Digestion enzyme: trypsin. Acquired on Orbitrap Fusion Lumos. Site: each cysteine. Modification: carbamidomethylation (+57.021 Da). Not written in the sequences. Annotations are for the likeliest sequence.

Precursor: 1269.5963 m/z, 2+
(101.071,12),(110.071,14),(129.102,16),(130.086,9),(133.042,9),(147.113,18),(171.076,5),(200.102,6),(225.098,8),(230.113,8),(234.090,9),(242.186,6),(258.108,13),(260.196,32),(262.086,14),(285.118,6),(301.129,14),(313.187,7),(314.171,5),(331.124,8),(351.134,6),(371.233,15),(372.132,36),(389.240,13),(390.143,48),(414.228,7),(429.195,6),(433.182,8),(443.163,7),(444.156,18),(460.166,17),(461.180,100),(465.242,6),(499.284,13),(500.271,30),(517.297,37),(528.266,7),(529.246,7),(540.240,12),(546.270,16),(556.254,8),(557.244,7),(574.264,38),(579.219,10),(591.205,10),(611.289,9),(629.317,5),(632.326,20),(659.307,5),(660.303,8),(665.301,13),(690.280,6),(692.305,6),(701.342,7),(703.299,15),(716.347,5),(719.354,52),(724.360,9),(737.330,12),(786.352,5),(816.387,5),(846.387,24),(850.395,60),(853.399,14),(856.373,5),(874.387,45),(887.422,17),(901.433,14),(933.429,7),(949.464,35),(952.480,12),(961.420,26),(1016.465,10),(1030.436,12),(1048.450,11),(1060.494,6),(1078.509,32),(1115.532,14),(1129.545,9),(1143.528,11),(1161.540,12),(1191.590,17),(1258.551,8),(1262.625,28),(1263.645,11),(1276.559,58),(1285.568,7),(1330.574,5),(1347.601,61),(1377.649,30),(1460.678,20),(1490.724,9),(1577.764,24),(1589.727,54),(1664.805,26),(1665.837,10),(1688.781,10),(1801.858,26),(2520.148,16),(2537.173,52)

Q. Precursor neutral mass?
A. From (m/z − 1.00728) × 2 we get 2537.178 Da.

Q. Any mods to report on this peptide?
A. No, none.

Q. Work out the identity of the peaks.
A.
b4	461.180
b12	1347.601
y7	850.395
b11	1276.559
b14	1589.727
y6	719.354
b3	390.143
b7	874.387
b5	574.264
y4	517.297
b3-H2O	372.132
y8	949.464
y9	1078.509
y2	260.196
y12	1377.649
y4-NH3	500.271
y11	1262.625
y16	1801.858
y15	1664.805
b8	961.420
a7	846.387
y14	1577.764
b13	1460.678
y5	632.326
y1	147.113
b4-NH3	444.156
SDQE internal	460.166
y10	1191.590
y1-H2O	129.102
a5	546.270
y3-H2O	371.233
YH internal	301.129
y16^2	901.433
b2	262.086
H immonium	110.071
QE internal	258.108
y3	389.240
y4-H2O	499.284
b12-H2O^2	665.301
Q immonium	101.071
b9-H2O	1030.436
b6	737.330
b10	1161.540
b9	1048.450
b10-H2O	1143.528
b15	1688.781
a1	133.042
y13	1490.724
y1-NH3	130.086
a2	234.090
a4	433.182
SDQ internal	331.124
b11-H2O	1258.551
HS internal	225.098
b5-H2O	556.254
TQ internal	230.113
a8	933.429
QAL internal	313.187
b5-NH3	557.244
y6-H2O	701.342
QA internal	200.102
DALE internal	429.195
y2-H2O	242.186
y9-H2O	1060.494
b12-NH3	1330.574
b7-H2O	856.373
b14-H2O^2	786.352
ALE internal	314.171

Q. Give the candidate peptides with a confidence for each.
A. CTQALYHSSIDALEVMSDQELK
ID confidence: 0.99